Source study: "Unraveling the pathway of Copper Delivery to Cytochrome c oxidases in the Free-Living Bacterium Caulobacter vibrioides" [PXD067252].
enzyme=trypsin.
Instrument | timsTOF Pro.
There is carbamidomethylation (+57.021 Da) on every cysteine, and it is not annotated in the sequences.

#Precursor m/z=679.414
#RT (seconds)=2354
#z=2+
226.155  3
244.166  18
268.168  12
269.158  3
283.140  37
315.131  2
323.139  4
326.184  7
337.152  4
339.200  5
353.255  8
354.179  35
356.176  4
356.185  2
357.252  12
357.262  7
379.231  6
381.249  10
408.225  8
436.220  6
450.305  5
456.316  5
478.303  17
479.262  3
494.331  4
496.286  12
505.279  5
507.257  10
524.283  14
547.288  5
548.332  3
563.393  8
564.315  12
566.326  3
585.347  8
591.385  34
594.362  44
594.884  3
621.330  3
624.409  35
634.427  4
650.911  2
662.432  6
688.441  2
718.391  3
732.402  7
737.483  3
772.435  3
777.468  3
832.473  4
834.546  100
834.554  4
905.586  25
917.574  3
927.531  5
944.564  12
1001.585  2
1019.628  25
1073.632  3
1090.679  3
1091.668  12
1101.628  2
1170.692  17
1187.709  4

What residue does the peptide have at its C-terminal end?
Lysine (K)

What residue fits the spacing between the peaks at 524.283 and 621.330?
Gap of 97.047 observed, consistent with residue mass 97.053 for proline (P).

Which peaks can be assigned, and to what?
244.166 (y2 +PK), 357.252 (y3 +L), 456.316 (y4 +V), 624.409 (y6 +PA), 737.483 (y7 +L), 834.546 (y8 +P), 905.586 (y9 +A), 1019.628 (y10 +N), 1090.679 (y11 +A), 1187.709 (y12 +P), 594.362 (y12++), 650.911 (y13++ +L), 268.168 (b3 +GLP), 339.200 (b4 +A), 524.283 (b6 +NA), 621.330 (b7 +P), 1001.585 (b11), 226.155 (y2-H2O), 1073.632 (y11-NH3), 1170.692 (y12-NH3), 436.220 (b5-NH3), 507.257 (b6-NH3), 496.286 (a6), 283.140 (PAN internal), 354.179 (PANA internal), 379.231 (APLP internal), 381.249 (LPAV internal), 478.303 (PLPAV internal), 564.315 (PANAPL internal), 591.385 (PLPAVL internal)

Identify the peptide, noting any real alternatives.
GLPANAPLPAVLPK
Chance of being right: 99%

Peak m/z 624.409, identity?
Peak at m/z 624.409, assigned y6: the last 6 residues (PAVLPK), charge 1+.

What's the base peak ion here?
The ion y8 gives the peak at m/z 834.546; it corresponds to the last 8 residues (PLPAVLPK), charge 1+.

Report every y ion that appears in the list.
y2, y3, y4, y6, y7, y8, y9, y10, y11, y12 and y13.

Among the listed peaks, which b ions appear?
b3, b4, b6, b7 and b11.